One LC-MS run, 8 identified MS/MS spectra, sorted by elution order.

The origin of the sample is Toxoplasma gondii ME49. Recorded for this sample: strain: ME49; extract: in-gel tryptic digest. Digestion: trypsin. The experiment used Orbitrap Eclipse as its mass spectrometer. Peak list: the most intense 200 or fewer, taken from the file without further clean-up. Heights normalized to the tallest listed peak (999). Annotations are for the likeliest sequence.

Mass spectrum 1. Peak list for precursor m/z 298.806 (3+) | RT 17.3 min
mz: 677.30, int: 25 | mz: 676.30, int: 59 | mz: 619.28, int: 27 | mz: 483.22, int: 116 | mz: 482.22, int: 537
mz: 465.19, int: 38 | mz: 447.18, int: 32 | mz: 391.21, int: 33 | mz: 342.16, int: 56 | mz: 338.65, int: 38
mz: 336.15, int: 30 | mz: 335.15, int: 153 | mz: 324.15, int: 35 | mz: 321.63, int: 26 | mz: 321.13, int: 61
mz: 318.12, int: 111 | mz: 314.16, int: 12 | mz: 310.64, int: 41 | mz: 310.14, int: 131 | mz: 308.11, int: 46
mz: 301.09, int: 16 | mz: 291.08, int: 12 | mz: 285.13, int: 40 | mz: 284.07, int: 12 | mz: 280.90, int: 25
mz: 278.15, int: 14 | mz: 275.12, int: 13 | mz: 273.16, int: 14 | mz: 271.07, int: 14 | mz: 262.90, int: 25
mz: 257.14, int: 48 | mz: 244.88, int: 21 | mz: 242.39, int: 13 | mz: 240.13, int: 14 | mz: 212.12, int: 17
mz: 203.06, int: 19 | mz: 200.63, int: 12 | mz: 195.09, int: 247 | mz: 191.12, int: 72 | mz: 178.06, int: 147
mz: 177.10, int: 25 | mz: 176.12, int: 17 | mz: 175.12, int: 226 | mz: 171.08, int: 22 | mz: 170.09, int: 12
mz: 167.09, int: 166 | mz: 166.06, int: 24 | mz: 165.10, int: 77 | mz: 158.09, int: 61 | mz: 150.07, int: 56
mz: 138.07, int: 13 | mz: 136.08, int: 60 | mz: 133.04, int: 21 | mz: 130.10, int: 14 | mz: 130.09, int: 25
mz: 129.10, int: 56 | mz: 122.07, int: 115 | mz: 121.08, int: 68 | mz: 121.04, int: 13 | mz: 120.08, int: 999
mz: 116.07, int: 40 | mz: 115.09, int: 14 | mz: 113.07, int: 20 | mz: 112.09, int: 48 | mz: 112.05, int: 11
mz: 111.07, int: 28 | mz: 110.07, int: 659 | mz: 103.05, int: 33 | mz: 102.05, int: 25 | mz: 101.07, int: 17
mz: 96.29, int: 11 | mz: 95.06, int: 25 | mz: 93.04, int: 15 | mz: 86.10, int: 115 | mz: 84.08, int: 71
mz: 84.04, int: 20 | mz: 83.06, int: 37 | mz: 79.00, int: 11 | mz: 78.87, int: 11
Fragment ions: 175.12 -> y1+ +R, 335.15 -> y2+ +C(+57.02), 482.22 -> y3+ +F, 619.28 -> y4+ +H, 310.14 -> y4++, 676.30 -> y5+ +G, 338.65 -> y5++, 158.09 -> y1-NH3+, 318.12 -> y2-NH3+, 465.19 -> y3-NH3+, 191.12 -> a2+, 167.09 -> GH-CO internal, 195.09 -> GH internal, 257.14 -> HF-CO internal, 285.13 -> HF internal, 308.11 -> FC(+57.02) internal, 342.16 -> FGH internal, 110.07 -> H immonium, 112.09 -> R-NH3 immonium, 120.08 -> F immonium, 133.04 -> C(cam) immonium, 111.07 -> H immonium iso1, 121.08 -> F immonium iso1, 176.12 -> y1+ iso1, 310.64 -> y4++ iso1, 336.15 -> y2+ iso1, 483.22 -> y3+ iso1, 677.30 -> y5+ iso1
Possible identities: {"AFGHFC(+57.02)R": "very strong, 99%"}
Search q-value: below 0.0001
Neutral mass: 893.396 Da

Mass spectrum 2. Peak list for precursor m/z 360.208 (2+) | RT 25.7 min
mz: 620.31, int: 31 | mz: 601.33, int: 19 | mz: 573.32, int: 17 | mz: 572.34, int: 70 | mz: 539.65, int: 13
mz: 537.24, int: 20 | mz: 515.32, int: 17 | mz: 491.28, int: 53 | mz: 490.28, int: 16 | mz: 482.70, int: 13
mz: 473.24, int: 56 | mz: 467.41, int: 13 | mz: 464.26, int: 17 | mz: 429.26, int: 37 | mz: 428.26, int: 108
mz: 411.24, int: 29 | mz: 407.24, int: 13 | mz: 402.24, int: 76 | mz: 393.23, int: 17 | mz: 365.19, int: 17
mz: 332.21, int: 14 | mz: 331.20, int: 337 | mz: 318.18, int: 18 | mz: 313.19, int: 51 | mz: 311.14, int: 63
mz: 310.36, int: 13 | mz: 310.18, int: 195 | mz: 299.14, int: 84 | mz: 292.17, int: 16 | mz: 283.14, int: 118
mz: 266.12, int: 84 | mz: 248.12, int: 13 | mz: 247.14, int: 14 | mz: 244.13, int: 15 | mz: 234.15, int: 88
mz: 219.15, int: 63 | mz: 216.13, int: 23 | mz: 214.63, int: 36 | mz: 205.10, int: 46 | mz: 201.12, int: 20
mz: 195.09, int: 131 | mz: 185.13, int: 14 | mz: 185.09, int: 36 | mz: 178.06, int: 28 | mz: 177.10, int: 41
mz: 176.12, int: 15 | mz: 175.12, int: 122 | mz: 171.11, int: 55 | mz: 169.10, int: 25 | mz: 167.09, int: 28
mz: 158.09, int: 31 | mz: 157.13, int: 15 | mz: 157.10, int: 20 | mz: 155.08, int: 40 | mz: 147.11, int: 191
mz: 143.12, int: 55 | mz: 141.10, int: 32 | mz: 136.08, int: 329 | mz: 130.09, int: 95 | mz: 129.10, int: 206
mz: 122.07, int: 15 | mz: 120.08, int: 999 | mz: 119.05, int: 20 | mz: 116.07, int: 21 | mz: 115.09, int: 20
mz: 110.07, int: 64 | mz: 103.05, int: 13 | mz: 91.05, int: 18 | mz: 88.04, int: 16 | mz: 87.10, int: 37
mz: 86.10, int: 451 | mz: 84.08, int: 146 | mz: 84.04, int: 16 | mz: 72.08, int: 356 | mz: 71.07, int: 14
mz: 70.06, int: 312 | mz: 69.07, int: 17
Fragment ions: 147.11 -> y1+ +K, 234.15 -> y2+ +S, 331.20 -> y3+ +P, 402.24 -> y4+ +A, 515.32 -> y5+ +L, 572.34 -> y6+ +G, 205.10 -> b2+ +FG, 318.18 -> b3+ +L, 129.10 -> y1-H2O+, 130.09 -> y1-NH3+, 216.13 -> y2-H2O+, 313.19 -> y3-H2O+, 177.10 -> a2+, 141.10 -> AP-CO internal, 143.12 -> GL-CO internal, 157.10 -> PS-CO internal, 157.13 -> LA-CO internal, 169.10 -> AP internal, 171.11 -> GL internal, 185.09 -> PS internal, 185.13 -> LA internal, 70.06 -> P immonium, 84.08 -> K-NH3 immonium, 86.10 -> L/I immonium, 120.08 -> F immonium, 71.07 -> P immonium iso1, 87.10 -> L/I immonium iso1
Possible identities: {"FGLAPSK": "very strong, 99%"}
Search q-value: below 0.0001
Neutral mass: 718.401 Da

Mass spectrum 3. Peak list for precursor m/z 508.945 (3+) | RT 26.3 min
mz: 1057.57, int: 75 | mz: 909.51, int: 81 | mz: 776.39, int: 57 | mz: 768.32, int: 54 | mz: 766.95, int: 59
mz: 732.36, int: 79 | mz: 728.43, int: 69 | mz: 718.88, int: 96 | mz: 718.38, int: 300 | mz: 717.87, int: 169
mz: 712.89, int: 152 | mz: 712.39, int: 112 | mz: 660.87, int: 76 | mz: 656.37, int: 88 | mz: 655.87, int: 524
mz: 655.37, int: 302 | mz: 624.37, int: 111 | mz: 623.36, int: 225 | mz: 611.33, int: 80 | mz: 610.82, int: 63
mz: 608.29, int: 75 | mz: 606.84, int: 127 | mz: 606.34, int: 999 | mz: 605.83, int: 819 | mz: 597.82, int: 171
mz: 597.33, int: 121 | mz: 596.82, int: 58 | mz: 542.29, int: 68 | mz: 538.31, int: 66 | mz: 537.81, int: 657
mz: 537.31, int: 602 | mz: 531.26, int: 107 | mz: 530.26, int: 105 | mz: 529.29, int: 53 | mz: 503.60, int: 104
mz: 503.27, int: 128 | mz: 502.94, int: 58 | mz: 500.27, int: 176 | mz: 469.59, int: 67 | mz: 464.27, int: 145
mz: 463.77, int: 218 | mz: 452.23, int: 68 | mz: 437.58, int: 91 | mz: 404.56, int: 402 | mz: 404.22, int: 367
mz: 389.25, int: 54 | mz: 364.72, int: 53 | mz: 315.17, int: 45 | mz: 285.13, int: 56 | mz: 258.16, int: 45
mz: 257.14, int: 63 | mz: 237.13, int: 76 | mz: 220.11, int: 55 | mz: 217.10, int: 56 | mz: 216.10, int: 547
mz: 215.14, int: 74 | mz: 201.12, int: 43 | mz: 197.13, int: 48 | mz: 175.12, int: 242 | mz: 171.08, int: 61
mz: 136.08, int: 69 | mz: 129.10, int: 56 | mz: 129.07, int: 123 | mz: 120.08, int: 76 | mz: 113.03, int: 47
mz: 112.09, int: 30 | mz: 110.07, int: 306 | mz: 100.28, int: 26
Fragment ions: 175.12 -> y1+ +R, 389.25 -> y3+ +TL, 623.36 -> y5+ +PH, 463.77 -> y7++ +FR, 537.31 -> y8++ +F, 605.83 -> y9++ +H, 404.22 -> y9+++, 655.37 -> y10++ +V, 712.39 -> y11++ +N, 216.10 -> b2+ +TN, 315.17 -> b3+ +V, 452.23 -> b4+ +H, 606.34 -> y5-NH3+, 909.51 -> y7-NH3+, 597.33 -> y9-NH3++, 502.94 -> parent-H2O+++, 503.27 -> parent-NH3+++, 197.13 -> TL-H2O internal, 215.14 -> TL internal, 237.13 -> VH internal, 257.14 -> HF-CO internal, 285.13 -> HF internal, 110.07 -> H immonium, 112.09 -> R-NH3 immonium, 120.08 -> F immonium, 217.10 -> b2+ iso1, 404.56 -> y9+++ iso1, 537.81 -> y8++ iso1, 538.31 -> y8++ iso2, 624.37 -> y5+ iso1, 712.89 -> y11++ iso1
Possible identities: {"TNVHFFRPHTLR": "very strong, 99%"}
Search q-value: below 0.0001
Neutral mass: 1523.813 Da

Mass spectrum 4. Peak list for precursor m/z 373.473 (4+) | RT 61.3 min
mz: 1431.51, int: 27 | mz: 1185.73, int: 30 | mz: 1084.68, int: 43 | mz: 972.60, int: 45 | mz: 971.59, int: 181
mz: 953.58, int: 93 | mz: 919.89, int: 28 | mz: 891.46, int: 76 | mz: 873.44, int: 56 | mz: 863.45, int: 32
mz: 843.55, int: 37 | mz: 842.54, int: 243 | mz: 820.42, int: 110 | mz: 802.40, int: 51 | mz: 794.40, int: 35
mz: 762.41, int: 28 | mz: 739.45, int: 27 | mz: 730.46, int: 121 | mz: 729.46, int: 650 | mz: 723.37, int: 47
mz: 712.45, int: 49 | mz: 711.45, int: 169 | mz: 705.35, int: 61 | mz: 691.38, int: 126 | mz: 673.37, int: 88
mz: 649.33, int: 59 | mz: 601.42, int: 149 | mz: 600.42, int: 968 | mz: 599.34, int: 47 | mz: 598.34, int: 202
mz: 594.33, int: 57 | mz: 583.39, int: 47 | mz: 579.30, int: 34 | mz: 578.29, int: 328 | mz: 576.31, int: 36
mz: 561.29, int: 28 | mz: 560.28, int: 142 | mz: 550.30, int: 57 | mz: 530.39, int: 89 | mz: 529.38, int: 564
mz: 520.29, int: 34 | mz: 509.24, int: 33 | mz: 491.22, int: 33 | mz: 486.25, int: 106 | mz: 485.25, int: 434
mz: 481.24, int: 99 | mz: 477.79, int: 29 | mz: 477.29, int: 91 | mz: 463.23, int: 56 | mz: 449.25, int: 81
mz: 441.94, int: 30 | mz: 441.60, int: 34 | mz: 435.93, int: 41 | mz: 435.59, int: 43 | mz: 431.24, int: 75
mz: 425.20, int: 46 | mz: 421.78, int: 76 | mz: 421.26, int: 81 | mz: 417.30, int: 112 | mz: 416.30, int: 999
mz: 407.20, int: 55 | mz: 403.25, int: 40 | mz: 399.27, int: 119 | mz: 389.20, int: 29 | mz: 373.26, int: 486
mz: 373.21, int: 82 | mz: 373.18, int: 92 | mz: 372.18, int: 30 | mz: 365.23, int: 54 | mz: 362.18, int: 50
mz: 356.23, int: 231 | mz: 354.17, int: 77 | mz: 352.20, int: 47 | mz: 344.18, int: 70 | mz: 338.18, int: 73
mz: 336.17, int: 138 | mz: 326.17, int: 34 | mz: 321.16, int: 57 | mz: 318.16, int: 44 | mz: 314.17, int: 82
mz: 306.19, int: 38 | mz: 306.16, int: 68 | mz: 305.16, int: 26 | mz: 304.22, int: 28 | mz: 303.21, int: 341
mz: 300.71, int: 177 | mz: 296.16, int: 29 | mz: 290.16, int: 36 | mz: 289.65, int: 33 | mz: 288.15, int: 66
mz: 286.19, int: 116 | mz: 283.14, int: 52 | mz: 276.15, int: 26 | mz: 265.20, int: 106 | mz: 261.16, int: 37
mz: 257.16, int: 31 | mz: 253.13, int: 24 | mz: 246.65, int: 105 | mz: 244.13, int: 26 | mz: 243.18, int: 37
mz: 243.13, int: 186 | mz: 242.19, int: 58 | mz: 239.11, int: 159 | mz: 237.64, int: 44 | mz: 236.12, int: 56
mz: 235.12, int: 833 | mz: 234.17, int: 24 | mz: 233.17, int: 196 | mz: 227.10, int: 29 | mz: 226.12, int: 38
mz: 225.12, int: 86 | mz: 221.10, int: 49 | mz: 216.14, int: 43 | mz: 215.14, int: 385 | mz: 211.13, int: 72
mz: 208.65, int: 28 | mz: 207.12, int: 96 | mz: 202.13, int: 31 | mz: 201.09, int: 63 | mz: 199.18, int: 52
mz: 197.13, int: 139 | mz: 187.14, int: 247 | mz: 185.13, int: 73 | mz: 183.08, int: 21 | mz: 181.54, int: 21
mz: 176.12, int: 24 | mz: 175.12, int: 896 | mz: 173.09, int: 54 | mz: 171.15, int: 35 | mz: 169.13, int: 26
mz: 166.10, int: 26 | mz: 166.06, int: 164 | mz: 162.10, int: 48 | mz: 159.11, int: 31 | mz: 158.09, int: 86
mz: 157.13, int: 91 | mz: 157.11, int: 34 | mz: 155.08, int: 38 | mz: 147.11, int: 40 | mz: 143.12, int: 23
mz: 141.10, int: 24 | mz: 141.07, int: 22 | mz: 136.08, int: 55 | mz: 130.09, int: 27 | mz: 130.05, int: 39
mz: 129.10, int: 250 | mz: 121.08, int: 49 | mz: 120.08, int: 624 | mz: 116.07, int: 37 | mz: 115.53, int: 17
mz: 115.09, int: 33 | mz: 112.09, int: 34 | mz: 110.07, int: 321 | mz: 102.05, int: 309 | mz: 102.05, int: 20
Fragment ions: 175.12 -> y1+ +R, 303.21 -> y2+ +K, 416.30 -> y3+ +L, 208.65 -> y3++, 529.38 -> y4+ +I, 265.20 -> y4++, 600.42 -> y5+ +A, 300.71 -> y5++, 729.46 -> y6+ +E, 365.23 -> y6++, 842.54 -> y7+ +L, 421.78 -> y7++, 971.59 -> y8+ +E, 1084.68 -> y9+ +L, 1185.73 -> y10+ +T, 441.60 -> y11+++ +H, 306.16 -> b3+ +APH, 407.20 -> b4+ +T, 520.29 -> b5+ +L, 649.33 -> b6+ +E, 891.46 -> b8+ +LE, 157.11 -> y1-H2O+, 158.09 -> y1-NH3+, 286.19 -> y2-NH3+, 399.27 -> y3-NH3+, 583.39 -> y5-NH3+, 711.45 -> y6-H2O+, 356.23 -> y6-H2O++, 953.58 -> y8-H2O+, 477.29 -> y8-H2O++, 288.15 -> b3-H2O+, 389.20 -> b4-H2O+, 873.44 -> b8-H2O+, 141.10 -> a2+, 157.13 -> AI-CO internal, 173.09 -> EA-CO internal, 183.08 -> EA-H2O internal, 185.13 -> AI internal, 187.14 -> TL-CO internal, 197.13 -> TL-H2O internal, 201.09 -> EA internal, 207.12 -> PH-CO internal, 215.14 -> TL internal, 221.10 -> HT-H2O internal, 225.12 -> LE-H2O internal, 235.12 -> PH internal, 239.11 -> HT internal, 242.19 -> LK internal, 243.13 -> LE internal, 296.16 -> LEA-H2O internal, 314.17 -> LEA internal, 318.16 -> PHT-H2O internal, 326.17 -> TLE-H2O internal, 336.17 -> PHT internal, 344.18 -> TLE internal, 352.20 -> HTL internal, 354.17 -> ELE-H2O internal, 372.18 -> ELE internal, 449.25 -> PHTL internal, 481.24 -> HTLE internal, 578.29 -> PHTLE internal, 691.38 -> PHTLEL internal, 102.05 -> E immonium, 110.07 -> H immonium, 112.09 -> R-NH3 immonium, 176.12 -> y1+ iso1, 216.14 -> TL internal iso1, 236.12 -> PH internal iso1, 304.22 -> y2+ iso1, 417.30 -> y3+ iso1, 441.94 -> y11+++ iso1, 477.79 -> y8-H2O++ iso1, 530.39 -> y4+ iso1, 579.30 -> PHTLE internal iso1, 601.42 -> y5+ iso1, 712.45 -> y6-H2O+ iso1, 730.46 -> y6+ iso1, 843.55 -> y7+ iso1
Possible identities: {"APHTLELEAILKR": "very strong, 99%"}
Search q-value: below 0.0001
Neutral mass: 1489.863 Da

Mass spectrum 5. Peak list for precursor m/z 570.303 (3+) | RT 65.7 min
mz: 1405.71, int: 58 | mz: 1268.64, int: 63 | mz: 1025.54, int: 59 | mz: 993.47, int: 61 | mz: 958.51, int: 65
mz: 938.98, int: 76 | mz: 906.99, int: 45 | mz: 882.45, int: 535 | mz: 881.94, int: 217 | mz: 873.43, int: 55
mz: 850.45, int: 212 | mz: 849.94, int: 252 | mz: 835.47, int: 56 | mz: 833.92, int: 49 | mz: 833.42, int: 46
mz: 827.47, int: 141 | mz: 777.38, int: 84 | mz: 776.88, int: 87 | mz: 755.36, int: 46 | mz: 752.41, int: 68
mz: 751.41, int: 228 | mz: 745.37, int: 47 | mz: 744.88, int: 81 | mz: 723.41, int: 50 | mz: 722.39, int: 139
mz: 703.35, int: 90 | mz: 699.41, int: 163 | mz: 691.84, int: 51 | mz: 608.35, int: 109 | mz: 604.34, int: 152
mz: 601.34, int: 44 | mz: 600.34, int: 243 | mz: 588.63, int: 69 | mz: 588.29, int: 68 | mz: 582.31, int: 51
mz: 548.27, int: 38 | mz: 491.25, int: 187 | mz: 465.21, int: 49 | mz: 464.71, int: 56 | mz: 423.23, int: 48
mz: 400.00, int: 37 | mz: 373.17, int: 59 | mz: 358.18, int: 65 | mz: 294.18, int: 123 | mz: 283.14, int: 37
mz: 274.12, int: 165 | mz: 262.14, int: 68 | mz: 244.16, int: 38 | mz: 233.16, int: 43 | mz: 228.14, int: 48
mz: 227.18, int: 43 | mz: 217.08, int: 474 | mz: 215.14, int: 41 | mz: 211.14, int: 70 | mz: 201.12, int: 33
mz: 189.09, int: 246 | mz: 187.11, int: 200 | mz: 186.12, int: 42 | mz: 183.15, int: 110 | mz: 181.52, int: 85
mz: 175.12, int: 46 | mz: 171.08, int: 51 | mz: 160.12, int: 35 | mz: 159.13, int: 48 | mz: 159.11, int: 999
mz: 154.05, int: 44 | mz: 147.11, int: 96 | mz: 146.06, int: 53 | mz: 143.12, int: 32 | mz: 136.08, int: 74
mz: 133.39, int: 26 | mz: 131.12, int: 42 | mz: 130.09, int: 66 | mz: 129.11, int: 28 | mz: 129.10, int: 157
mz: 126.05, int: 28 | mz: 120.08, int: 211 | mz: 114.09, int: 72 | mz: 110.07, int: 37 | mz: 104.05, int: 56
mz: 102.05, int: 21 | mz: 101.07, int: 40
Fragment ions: 147.11 -> y1+ +K, 262.14 -> y2+ +D, 491.25 -> y4+ +TQ, 604.34 -> y5+ +I, 751.41 -> y6+ +F, 882.45 -> y7+ +M, 600.34 -> b6+, 699.41 -> b7+ +V, 827.47 -> b8+ +Q, 958.51 -> b9+ +M, 129.10 -> y1-H2O+, 130.09 -> y1-NH3+, 373.17 -> y3-NH3+, 993.47 -> y8-NH3+, 211.14 -> b2-NH3+, 101.07 -> Q immonium, 102.05 -> E immonium, 104.05 -> M immonium, 120.08 -> F immonium, 752.41 -> y6+ iso1
Possible identities: {"KVAETAVQMFITQDK": "very strong, 99%"}
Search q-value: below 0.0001
Neutral mass: 1707.887 Da

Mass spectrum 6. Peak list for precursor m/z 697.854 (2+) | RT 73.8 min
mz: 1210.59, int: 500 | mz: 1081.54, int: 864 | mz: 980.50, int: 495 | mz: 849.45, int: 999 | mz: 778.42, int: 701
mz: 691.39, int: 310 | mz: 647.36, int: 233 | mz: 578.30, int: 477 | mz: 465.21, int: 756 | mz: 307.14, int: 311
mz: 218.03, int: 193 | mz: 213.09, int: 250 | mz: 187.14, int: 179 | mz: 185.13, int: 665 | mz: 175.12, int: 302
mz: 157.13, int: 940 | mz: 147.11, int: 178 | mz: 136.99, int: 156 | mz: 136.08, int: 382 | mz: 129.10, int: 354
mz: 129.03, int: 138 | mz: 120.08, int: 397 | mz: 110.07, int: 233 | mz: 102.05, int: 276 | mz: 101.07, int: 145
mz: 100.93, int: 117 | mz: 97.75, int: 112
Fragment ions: 147.11 -> y1+ +K, 307.14 -> y2+ +C(+57.02), 465.21 -> y4+ +GT, 578.30 -> y5+ +I, 691.39 -> y6+ +L, 778.42 -> y7+ +S, 849.45 -> y8+ +A, 980.50 -> y9+ +M, 1081.54 -> y10+ +T, 1210.59 -> y11+ +E, 185.13 -> b2+ +AL, 129.10 -> y1-H2O+, 157.13 -> a2+, 102.05 -> E immonium
Possible identities: {"ALETMASLIGTC(+57.02)K": "very strong, 99%"}
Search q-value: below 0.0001
Neutral mass: 1393.693 Da

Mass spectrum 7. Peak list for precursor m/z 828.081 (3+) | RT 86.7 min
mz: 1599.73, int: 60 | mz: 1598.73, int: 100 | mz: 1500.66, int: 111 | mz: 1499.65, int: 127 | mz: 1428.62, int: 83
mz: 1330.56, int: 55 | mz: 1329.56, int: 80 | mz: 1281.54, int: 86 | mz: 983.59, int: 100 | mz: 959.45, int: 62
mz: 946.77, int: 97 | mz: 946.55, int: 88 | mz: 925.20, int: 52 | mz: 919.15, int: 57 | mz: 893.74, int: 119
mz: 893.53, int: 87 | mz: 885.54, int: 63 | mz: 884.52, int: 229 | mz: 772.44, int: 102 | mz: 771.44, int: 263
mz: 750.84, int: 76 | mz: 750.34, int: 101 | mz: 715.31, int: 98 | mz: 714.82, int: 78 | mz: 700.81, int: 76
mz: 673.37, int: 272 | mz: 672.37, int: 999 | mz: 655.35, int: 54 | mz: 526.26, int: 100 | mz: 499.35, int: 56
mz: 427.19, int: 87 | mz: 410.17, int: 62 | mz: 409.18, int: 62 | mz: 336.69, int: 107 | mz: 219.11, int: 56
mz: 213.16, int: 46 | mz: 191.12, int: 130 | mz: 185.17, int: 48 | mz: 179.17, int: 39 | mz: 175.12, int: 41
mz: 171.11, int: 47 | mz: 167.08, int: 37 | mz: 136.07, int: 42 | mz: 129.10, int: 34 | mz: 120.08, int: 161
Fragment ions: 672.37 -> y7+, 336.69 -> y7++, 771.44 -> y8+ +V, 884.52 -> y9+ +I, 983.59 -> y10+ +V, 219.11 -> b2+ +AF, 1329.56 -> b12+, 1428.62 -> b13+ +V, 714.82 -> b13++, 1499.65 -> b14+ +A, 750.34 -> b14++, 1598.73 -> b15+ +V, 129.10 -> y1-H2O+, 655.35 -> y7-NH3+, 191.12 -> a2+, 171.11 -> VA internal, 185.17 -> VI-CO internal, 213.16 -> VI internal, 427.19 -> PGSNA internal, 526.26 -> PGSNAV internal, 120.08 -> F immonium, 673.37 -> y7+ iso1, 715.31 -> b13++ iso1, 750.84 -> b14++ iso1, 772.44 -> y8+ iso1, 1330.56 -> b12+ iso1, 1500.66 -> b14+ iso1, 1599.73 -> b15+ iso1
Possible identities: {"AFDQDGWLHSGDVAVIVPGSNAVK": "strong, 90%"}
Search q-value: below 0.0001
Neutral mass: 2481.221 Da

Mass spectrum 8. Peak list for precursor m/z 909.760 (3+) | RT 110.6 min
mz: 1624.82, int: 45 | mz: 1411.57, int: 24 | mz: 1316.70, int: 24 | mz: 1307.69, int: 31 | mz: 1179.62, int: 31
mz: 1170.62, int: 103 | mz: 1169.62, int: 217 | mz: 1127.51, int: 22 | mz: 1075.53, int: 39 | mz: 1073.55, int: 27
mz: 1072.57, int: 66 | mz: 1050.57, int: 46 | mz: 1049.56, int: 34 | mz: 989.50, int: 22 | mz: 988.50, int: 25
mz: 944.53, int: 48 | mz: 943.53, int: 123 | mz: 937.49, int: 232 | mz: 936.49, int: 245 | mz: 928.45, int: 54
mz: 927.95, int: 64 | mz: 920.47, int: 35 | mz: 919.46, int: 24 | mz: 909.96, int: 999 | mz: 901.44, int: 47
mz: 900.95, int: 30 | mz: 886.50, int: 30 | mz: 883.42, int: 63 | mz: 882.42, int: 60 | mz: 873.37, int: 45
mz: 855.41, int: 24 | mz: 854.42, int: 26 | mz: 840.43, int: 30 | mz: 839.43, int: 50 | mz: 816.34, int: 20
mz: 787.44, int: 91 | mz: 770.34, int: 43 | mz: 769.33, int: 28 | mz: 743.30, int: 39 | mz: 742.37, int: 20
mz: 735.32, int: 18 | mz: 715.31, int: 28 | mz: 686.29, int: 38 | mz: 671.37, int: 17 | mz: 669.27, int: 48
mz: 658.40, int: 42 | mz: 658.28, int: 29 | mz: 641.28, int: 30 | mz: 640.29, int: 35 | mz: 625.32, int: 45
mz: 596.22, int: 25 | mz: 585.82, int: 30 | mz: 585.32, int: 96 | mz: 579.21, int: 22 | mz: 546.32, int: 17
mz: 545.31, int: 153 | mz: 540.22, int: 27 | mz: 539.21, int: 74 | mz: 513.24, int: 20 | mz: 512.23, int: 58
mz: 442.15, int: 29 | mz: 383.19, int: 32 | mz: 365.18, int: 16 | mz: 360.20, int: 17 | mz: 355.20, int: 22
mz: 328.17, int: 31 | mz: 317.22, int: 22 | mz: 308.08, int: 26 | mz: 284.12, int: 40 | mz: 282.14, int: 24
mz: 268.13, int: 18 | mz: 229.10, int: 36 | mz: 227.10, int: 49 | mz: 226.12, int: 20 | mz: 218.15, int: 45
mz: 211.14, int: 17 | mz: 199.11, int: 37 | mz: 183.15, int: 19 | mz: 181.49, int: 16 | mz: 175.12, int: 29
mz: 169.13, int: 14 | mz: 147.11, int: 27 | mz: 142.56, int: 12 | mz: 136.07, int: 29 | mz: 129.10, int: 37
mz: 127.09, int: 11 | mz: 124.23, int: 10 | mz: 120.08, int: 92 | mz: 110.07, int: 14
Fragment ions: 147.11 -> y1+ +K, 218.15 -> y2+ +A, 317.22 -> y3+ +V, 545.31 -> y5+ +PM, 658.40 -> y6+ +L, 787.44 -> y7+ +E, 886.50 -> y8+ +V, 943.53 -> y9+ +G, 1072.57 -> y10+ +E, 1169.62 -> y11+ +P, 585.32 -> y11++, 1316.70 -> y12+ +F, 927.95 -> y17++, 669.27 -> b5+, 816.34 -> b6+ +F, 873.37 -> b7+ +G, 1411.57 -> b12+, 129.10 -> y1-H2O+, 641.28 -> a5+, 284.12 -> PEG internal, 328.17 -> PMV internal, 383.19 -> PEGV internal, 442.15 -> PNDD internal, 512.23 -> PEGVE internal, 539.21 -> PPNDD internal, 625.32 -> PEGVEL internal, 120.08 -> F immonium, 513.24 -> PEGVE internal iso1, 540.22 -> PPNDD internal iso1, 585.82 -> y11++ iso1, 928.45 -> y17++ iso1, 944.53 -> y9+ iso1, 1170.62 -> y11+ iso1
Possible identities: {"FTM(+15.99)C(+57.02)LFGPPNDDFPEGVELPMVAK": "very strong, 99%"}
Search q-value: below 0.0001
Neutral mass: 2726.258 Da